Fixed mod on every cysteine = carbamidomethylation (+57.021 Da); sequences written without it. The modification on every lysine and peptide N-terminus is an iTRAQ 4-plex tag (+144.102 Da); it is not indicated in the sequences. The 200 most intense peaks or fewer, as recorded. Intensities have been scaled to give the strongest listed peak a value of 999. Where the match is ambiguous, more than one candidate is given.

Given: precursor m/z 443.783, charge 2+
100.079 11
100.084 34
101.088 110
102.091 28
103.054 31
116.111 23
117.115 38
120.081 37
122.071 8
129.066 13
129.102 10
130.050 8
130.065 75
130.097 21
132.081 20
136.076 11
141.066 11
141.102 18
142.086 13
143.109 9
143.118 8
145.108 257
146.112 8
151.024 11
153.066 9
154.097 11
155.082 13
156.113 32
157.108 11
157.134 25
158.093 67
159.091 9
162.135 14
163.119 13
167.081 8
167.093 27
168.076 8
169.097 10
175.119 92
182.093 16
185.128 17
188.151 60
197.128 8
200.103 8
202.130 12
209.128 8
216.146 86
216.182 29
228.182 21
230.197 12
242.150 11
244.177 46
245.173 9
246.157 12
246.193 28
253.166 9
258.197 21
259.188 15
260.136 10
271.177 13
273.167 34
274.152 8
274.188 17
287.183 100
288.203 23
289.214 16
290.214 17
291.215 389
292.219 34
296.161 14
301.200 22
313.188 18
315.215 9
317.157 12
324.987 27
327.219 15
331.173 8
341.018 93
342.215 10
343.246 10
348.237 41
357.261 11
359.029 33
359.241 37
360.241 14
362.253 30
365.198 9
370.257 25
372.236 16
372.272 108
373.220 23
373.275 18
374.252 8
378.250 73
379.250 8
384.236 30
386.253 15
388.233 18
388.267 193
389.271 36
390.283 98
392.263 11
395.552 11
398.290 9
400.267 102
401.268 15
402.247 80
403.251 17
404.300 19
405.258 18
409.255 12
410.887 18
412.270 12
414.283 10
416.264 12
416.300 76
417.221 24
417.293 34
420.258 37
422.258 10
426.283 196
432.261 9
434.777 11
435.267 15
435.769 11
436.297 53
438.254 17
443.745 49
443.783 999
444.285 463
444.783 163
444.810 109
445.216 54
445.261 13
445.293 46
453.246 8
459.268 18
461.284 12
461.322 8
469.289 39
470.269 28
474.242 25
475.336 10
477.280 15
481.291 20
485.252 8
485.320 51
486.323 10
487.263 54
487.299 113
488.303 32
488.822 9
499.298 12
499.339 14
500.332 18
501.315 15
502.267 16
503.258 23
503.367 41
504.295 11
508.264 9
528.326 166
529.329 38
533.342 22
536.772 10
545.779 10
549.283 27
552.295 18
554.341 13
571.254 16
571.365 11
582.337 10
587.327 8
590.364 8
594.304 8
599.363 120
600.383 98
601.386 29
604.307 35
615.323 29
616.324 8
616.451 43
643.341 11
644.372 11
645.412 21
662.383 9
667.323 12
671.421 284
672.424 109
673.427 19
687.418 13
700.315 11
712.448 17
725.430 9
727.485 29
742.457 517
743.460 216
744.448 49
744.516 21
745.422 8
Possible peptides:
1. AAIQALR	very likely, 85%
2. AALQAIR	long shot, 15%
Modified residues: only the fixed ones; Theoretical neutral mass: 885.5518 Da; Share of listed intensity explained: 45%; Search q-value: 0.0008; Order not shown by the fragments: none
Fragment annotation (top candidate): 443.783 -> precursor^2+, 444.285 -> precursor^2+ iso1, 671.421 -> y6, 145.108 -> tag ion, 528.326 -> b4, 444.783 -> precursor^2+ iso2, 599.363 -> b5, 487.299 -> y4, 672.424 -> y6 iso1, 372.272 -> a3, 400.267 -> b3, 287.183 -> b2, 600.383 -> y5, 175.119 -> y1, 216.146 -> b1, 158.093 -> y1-NH3, 188.151 -> a1, 469.289 -> y4-H2O, 529.329 -> b4 iso1, 117.115 -> reporter, 359.241 -> y3, 488.303 -> y4 iso1, 601.386 -> y5 iso1, 470.269 -> y4-NH3, 288.203 -> y2, 116.111 -> reporter, 673.427 -> y6 iso2, 313.188 -> AIQ internal, 373.275 -> a3 iso1, 500.332 -> a4, 712.448 -> b6, 401.268 -> b3 iso1, 259.188 -> a2, 435.267 -> precursor-NH3^2+, 360.241 -> y3 iso1, 271.177 -> y2-NH3, 434.777 -> precursor-H2O^2+, 571.365 -> a5, 157.108 -> y1-H2O, 435.769 -> precursor-NH3^2+ iso1, 582.337 -> b5-NH3, 342.215 -> y3-NH3, 146.112 -> tag ion iso1

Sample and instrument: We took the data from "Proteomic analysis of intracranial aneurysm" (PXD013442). The sample is from Homo sapiens. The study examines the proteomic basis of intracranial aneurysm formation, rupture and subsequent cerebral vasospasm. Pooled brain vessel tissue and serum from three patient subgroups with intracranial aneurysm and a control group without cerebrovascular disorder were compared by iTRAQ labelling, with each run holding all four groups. Protein cleavage by trypsin. MS/MS on LTQ Orbitrap, fragmentation by HCD.